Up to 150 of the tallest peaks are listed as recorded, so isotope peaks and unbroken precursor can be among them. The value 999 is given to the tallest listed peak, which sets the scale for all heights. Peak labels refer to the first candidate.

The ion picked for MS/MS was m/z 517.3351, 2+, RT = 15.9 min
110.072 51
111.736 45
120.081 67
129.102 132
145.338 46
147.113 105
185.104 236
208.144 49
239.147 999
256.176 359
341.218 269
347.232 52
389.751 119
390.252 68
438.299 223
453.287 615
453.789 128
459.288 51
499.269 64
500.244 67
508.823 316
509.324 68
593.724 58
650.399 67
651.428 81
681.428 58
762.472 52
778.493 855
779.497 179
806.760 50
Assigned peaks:
147.113 y1
341.218 y3
681.428 y6
778.493 y7
389.751 y7++
256.176 b2
347.232 b6++
129.102 y1-H2O
459.288 y8-NH3++
239.147 b2-NH3
508.823 prec-NH3++
390.252 y7++ isotope
509.324 prec-NH3++ isotope
779.497 y7 isotope
Call: VRPAIRPPK
Conf.: fairly high, 95%
Close rivals: none in contention
Chemical formula: C47H84N16O10; Theoretical neutral mass: 1032.6556 Da; Intensity explained: 66%; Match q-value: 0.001; Source protein: Large ribosomal subunit protein uL3 (rpl3, Q8TZZ8); Location: 338-346; Residues whose order the peaks leave open: V1-R2, A4-R6

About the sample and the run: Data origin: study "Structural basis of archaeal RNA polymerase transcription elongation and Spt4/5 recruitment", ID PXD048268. The material is from Pyrococcus furiosus. Recorded for this sample: material: His-tag affinity eluate from cell lysate; genotype: His-tagged rpoD (RNA polymerase subunit D); treatment: pulldown bait: His-tagged RNA polymerase; time: 12 hours growth; medium: half-strength SME with yeast extract, peptone, pyruvate; setting: 95 °C, anaerobic. The sample was digested using trypsin. Instrument of acquisition: Q Exactive HF.